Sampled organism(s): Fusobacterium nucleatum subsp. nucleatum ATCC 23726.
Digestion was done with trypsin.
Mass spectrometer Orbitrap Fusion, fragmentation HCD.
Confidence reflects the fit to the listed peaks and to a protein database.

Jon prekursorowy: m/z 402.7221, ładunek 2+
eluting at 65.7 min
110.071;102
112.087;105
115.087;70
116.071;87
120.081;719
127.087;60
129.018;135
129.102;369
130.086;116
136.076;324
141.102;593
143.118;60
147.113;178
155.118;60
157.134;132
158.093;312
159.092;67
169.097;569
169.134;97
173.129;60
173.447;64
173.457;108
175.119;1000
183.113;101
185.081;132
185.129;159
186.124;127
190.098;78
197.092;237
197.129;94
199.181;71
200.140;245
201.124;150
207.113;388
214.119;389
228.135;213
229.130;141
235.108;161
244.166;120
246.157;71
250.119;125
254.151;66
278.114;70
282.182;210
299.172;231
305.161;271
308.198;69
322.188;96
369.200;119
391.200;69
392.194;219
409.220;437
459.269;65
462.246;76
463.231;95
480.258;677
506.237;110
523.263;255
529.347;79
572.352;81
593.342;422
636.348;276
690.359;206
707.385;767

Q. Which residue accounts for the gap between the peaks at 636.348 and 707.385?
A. Gap 71.037: alanine (A), residue mass 71.037.

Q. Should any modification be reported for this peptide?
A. No, none.

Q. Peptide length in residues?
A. A total of 7 residues.

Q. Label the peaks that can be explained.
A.
| m/z | ion |
|---|---|
| 112.087 | immonium R-NH3 |
| 136.076 | immonium Y |
| 141.102 | a2 |
| 157.134 | int. AI-CO |
| 158.093 | y1-NH3 |
| 169.097 | b2 |
| 175.119 | y1 |
| 185.129 | int. AI |
| 200.140 | int. IN-CO |
| 207.113 | int. YA-CO |
| 228.135 | int. IN |
| 229.130 | y2-NH3 |
| 235.108 | int. YA |
| 246.157 | y2 |
| 250.119 | int. NY-CO |
| 278.114 | int. NY |
| 282.182 | b3 |
| 299.172 | int. AIN |
| 391.200 | int. INY |
| 392.194 | y3-NH3 |
| 409.220 | y3 |
| 506.237 | y4-NH3 |
| 523.263 | y4 |
| 636.348 | y5 |
| 690.359 | y6-NH3 |
| 707.385 | y6 |

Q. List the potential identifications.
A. PAINYAR
Reliability: 0.99

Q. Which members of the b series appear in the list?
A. b2 and b3.

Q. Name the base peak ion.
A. The signal at m/z 175.119 is annotated y1: the last residue (R), charge 1+.